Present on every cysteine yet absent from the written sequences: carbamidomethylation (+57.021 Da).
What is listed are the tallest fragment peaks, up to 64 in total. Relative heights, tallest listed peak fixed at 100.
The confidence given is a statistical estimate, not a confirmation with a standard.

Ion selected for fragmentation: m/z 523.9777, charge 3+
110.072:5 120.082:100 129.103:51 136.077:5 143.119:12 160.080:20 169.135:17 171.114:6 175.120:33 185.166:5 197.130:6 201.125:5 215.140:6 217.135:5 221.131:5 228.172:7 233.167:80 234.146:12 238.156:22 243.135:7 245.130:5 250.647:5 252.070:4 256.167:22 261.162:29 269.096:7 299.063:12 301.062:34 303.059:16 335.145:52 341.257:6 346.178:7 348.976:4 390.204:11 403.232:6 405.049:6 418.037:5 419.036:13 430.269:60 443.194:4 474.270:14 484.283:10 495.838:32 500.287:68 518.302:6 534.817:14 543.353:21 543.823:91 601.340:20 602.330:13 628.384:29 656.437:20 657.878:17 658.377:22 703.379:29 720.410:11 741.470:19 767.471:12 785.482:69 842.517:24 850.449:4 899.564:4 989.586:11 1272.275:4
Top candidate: RVLDPFTIKPLDR
Estimated probability: 99%
Molecular formula: C72H120N20O19 | Precursor error: +4.7 ppm | Explained intensity: 37% | Bond coverage: 10 of 12 | From protein: Transketolase (TKT, P29401) | Organism: Homo sapiens
Marked peaks:
110.072 5 ?
120.082 100 Imm-F
129.103 51 ?
136.077 5 ?
143.119 12 ?
160.080 20 ?
169.135 17 ?
171.114 6 ?
175.120 33 y1
185.166 5 ?
197.130 6 ?
201.125 5 ?
215.140 6 ?
217.135 5 ?
221.131 5 ?
228.172 7 ?
233.167 80 ?
234.146 12 ?
238.156 22 ?
243.135 7 ?
245.130 5 ?
250.647 5 y4(2+)
252.070 4 ?
256.167 22 ?
261.162 29 ?
269.096 7 ?
299.063 12 ?
301.062 34 ?
303.059 16 ?
335.145 52 ?
341.257 6 ?
346.178 7 internal PFT
348.976 4 ?
390.204 11 ?
403.232 6 y3
405.049 6 ?
418.037 5 ?
419.036 13 ?
430.269 60 ?
443.194 4 ?
474.270 14 ?
484.283 10 ?
495.838 32 ?
500.287 68 y4
518.302 6 precursor-17(3+)
534.817 14 y9-18(2+)
543.353 21 ?
543.823 91 y9(2+)
601.340 20 y10(2+)
602.330 13 ?
628.384 29 y5
656.437 20 ?
657.878 17 y11(2+)
658.377 22 y11(2+)+i
703.379 29 ?
720.410 11 ?
741.470 19 y6
767.471 12 ?
785.482 69 ?
842.517 24 y7
850.449 4 ?
899.564 4 ?
989.586 11 y8
1272.275 4 ?

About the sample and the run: The sample derives from Homo sapiens. Fragmentation = HCD.